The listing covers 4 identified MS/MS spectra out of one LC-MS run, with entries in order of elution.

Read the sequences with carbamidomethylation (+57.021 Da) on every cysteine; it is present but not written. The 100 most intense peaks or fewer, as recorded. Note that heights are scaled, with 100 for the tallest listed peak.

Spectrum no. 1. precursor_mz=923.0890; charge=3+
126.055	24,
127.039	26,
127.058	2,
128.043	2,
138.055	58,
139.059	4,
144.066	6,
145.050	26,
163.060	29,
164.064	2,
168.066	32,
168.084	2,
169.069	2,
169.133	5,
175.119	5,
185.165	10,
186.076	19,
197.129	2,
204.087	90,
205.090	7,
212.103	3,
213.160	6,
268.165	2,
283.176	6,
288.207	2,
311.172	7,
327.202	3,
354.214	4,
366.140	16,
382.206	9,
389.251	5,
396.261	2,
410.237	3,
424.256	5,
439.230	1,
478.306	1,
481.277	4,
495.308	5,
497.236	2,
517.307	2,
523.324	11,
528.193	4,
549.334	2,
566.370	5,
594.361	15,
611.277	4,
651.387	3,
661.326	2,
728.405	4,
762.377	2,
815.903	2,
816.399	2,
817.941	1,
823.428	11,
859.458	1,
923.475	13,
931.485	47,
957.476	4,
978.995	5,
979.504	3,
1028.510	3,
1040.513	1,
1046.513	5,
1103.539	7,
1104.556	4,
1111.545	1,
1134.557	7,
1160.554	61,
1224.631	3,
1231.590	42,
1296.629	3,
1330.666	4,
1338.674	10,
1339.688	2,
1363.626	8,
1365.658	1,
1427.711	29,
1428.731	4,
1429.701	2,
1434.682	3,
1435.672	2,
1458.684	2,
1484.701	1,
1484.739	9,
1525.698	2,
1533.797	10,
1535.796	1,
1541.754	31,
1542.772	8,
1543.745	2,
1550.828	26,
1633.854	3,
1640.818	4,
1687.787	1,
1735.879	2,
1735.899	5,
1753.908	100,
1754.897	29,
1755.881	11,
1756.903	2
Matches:
1. LVGGPVAGGDPN[Glycan:HexNAc2Hex5]QTIR (0.90)
Calculated monoisotopic mass: 2766.2441 Da
Precursor error: +0.4 ppm
Bond coverage: 11 of 15
Source protein: Laminin subunit alpha-5 (LAMA5, O15230)
Organism: Homo sapiens
Order not fixed by the main ion series: L1-V2, G9-D10, P11-N12
Peak identities:
Y1 1753.908
HexNAc 204.087
HexNAc fragment 138.055
HexNAc-2H2O 168.066
Y1 M+1 1754.897
Y0 1550.828
HexNAc-H2O 186.076
HexHexNAc 366.140
b7 594.361
b10 823.428
b6 523.324
y14 1338.674
a2 185.165
int(PVAGG) 382.206
HexNAc M+1 205.090
int(VGGP) 311.172
HexNAc fragment 144.066
b2 213.160
a7 566.370
Y2++ 978.995
int(PV-CO) 169.133
y1 175.119
b5 424.256
y3 389.251
y9 957.476
Hex2HexNAc 528.193
y6 728.405
HexNAc fragment M+1 139.059
y10 1028.510
Y2++ M+1 979.504
y12 1224.631
int(PN) 212.103
b4 327.202
b8 651.387
HexNAc-2H2O M+1 169.069
int(PV) 197.129
int(PVAGGD) 497.236
a5 396.261
y14 M+1 1339.688
y2 288.207
y14-NH3++ 661.326
y4 517.307
int(PVA) 268.165

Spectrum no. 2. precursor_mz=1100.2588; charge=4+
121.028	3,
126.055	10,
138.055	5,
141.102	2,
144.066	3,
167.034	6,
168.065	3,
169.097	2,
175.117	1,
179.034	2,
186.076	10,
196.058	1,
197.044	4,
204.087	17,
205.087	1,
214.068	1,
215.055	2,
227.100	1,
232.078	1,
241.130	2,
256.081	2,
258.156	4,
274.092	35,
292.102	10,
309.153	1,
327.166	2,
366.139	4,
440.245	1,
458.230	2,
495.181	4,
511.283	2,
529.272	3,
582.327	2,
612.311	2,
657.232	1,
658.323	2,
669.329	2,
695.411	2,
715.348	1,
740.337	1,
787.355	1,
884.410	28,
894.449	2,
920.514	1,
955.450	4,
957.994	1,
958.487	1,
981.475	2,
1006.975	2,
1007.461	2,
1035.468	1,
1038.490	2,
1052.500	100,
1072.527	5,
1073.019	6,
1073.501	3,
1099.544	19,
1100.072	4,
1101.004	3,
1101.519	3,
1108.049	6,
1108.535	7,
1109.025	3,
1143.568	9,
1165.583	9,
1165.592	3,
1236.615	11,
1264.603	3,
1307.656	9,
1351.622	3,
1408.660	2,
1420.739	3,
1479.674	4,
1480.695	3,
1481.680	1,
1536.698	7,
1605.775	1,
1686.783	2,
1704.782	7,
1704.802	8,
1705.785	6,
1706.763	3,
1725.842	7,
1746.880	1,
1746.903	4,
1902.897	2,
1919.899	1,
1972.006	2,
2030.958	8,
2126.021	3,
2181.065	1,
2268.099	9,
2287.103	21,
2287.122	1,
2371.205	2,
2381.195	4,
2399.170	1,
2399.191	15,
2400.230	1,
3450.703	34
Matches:
1. TRPGEAGPGASGPESGAGPAPTQLAALPAPEEAGPER + O-linked sugar of composition HexNAc1Hex1NeuAc2 (+947.323 Da) (site open) (0.90)
Peak identities:
y10 1052.500
NeuAc-H2O 274.092
Y0 3450.703
y8 884.410
HexNAc 204.087
b27 2399.191
y12 1236.615
NeuAc 292.102
HexNAc-H2O 186.076
b26-H2O 2268.099
y13 1307.656
y11 1165.583
b26++ 1143.568
b23 2030.958
b20 1704.802
Y0++ 1725.842
b18 1536.698
b25++ 1108.049
b24++ 1072.527
HexNAc fragment 138.055
HexHexNAc 366.139
b17 1479.674
b27-H2O 2381.195
y17 1746.903
y9 955.450
b2 258.156
HexNAc fragment 144.066
y5 529.272
y14 1420.739
HexNAc-2H2O 168.065
b24-H2O 2126.021
b15 1351.622
b14 1264.603
b11 981.475
b2-NH3 241.130
int(PTQLAA) 582.327
y6 658.323
b22 1902.897
b12 1038.490
int(PTQ) 327.166
b20-H2O 1686.783
y20 1972.006
b23-NH3++ 1007.461
b10 894.449
int(PA) 169.097
int(PTQLA) 511.283
b7 669.329
int(PA-CO) 141.102
y4 458.230
b23-H2O++ 1006.975
b16 1408.660
a27 2371.205
b6 612.311
HexHexNAcNeuAc 657.232
y7 787.355
y1 175.117
int(PTQ-H2O) 309.153
y10-NH3 1035.468
b17++ 740.337
int(PE) 227.100

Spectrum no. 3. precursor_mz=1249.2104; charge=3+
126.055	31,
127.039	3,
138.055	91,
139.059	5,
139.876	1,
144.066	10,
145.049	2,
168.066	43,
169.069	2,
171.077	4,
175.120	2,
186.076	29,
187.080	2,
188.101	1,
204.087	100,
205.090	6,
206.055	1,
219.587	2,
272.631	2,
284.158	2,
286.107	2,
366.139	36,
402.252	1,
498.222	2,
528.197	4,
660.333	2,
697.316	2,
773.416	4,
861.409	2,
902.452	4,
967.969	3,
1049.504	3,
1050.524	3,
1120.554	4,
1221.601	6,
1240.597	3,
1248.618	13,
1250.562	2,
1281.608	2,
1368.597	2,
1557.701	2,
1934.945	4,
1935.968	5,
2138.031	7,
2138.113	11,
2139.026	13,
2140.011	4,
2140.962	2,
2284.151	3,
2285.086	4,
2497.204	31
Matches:
1. TLAGENQTAFEIEELNR plus an N-glycan near 1810 Da; its composition is open, taking the precursor as the M+1 isotope peak (0.90)
Peak identities:
HexNAc 204.087
HexNAc fragment 138.055
HexNAc-2H2O 168.066
HexHexNAc 366.139
HexNAc-H2O 186.076
Y1 M+1 2139.026
HexNAc fragment 144.066
Y1 2138.031
HexNAc M+1 205.090
y10 1221.601
HexNAc fragment M+1 139.059
Hex2HexNAc 528.197
y9 1120.554
y6 773.416
Y0 1934.945
y7 902.452
Y0++ 967.969
y5 660.333
HexNAc-H2O M+1 187.080
HexNAc-2H2O M+1 169.069
y1 175.120
b7-NH3 697.316
y3 402.252

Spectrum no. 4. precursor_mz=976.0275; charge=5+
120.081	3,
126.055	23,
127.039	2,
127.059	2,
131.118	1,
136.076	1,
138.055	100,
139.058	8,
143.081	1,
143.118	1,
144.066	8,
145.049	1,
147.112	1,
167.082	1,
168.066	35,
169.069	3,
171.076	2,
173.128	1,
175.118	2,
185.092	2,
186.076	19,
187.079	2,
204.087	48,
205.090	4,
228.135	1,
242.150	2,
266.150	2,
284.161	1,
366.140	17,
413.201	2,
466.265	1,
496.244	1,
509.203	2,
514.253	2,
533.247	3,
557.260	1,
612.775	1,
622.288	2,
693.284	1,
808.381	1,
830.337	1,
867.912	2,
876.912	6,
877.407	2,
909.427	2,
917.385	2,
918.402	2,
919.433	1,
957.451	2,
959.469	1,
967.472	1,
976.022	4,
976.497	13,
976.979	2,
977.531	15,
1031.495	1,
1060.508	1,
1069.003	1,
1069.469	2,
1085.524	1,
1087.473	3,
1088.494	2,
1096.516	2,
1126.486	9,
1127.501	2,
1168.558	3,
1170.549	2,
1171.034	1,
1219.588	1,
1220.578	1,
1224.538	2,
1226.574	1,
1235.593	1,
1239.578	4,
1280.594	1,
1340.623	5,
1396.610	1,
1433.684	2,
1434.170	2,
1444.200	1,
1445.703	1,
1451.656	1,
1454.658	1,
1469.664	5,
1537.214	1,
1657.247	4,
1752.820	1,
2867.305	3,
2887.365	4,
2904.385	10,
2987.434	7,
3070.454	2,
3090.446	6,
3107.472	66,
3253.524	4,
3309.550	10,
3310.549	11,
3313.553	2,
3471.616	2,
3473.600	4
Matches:
1. IQGEEIVFHDLN[Glycan:HexNAc5Hex5Fuc1]LTAHGISHCPTCR (0.90)
Calculated monoisotopic mass: 4875.0996 Da
Precursor error: +0.3 ppm
Bond coverage: 9 of 24
Source protein: Basement membrane-specific heparan sulfate proteoglycan core protein (HSPG2, P98160)
Organism: Homo sapiens
Order not fixed by the main ion series: I1-Q2, G3-E5, I6-D10, L11-A15, G17-I18, S19-H20, P22-C24
Peak identities:
HexNAc fragment 138.055
Y1 3107.472
HexNAc 204.087
HexNAc-2H2O 168.066
HexNAc-H2O 186.076
HexHexNAc 366.140
Y0 2904.385
HexNAc fragment M+1 139.058
HexNAc fragment 144.066
HexNAc M+1 205.090
prec^5 976.022
Y1+Fuc 3253.524
HexNAc-2H2O M+1 169.069
Imm-F 120.081
y4 533.247
y9 1087.473
b10 1168.558
y9-H2O 1069.469
y10 1224.538
Y1^5 622.288
y7 917.385
b2 242.150
y1 175.118
Y4++++ 909.427
HexNAc-H2O M+1 187.079
int(LN) 228.135
b22-NH3++ 1226.574
y5 693.284
y10++ 612.775
b5 557.260

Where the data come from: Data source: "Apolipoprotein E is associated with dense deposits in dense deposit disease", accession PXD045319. Source organism: Homo sapiens. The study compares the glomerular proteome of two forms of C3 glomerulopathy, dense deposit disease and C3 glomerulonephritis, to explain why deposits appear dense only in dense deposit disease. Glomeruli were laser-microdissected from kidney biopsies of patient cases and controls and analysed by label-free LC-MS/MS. Proteins were proteolysed with trypsin.